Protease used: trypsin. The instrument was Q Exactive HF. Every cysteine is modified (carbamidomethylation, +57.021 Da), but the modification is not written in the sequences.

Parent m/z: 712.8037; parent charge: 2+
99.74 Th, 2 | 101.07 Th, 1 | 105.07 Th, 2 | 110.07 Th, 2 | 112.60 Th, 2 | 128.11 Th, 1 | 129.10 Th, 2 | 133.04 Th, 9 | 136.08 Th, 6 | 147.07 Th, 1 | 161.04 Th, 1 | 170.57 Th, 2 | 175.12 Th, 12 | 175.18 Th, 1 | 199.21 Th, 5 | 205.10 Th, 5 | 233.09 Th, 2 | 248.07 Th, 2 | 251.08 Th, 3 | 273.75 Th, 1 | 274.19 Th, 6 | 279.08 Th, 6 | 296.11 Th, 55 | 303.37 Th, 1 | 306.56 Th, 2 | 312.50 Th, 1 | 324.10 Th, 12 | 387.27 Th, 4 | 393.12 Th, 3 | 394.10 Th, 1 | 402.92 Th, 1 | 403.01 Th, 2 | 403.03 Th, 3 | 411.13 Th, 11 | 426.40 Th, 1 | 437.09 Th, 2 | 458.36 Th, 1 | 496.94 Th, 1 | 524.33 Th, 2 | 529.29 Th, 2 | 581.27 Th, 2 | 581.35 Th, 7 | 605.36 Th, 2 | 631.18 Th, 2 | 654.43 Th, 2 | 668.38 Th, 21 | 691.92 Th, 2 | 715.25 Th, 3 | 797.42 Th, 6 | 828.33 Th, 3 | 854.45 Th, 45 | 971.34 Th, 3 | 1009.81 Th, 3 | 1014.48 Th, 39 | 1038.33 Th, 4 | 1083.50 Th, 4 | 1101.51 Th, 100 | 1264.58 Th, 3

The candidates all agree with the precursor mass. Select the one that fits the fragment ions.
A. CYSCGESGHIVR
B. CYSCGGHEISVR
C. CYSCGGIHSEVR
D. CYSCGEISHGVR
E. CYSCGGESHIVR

A.

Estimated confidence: firm, 99%
Peak identities: {"175.12": "y1", "274.19": "y2", "387.27": "y3", "524.33": "y4", "581.35": "y5", "668.38": "y6", "797.42": "y7", "854.45": "y8", "1014.48": "y9", "1101.51": "y10", "1264.58": "y11", "324.10": "b2", "411.13": "b3", "1038.33": "b9", "1083.50": "y10-H2O", "393.12": "b3-H2O", "133.04": "a1", "296.11": "a2", "248.07": "internal SC", "110.07": "imm. H", "136.08": "imm. Y"}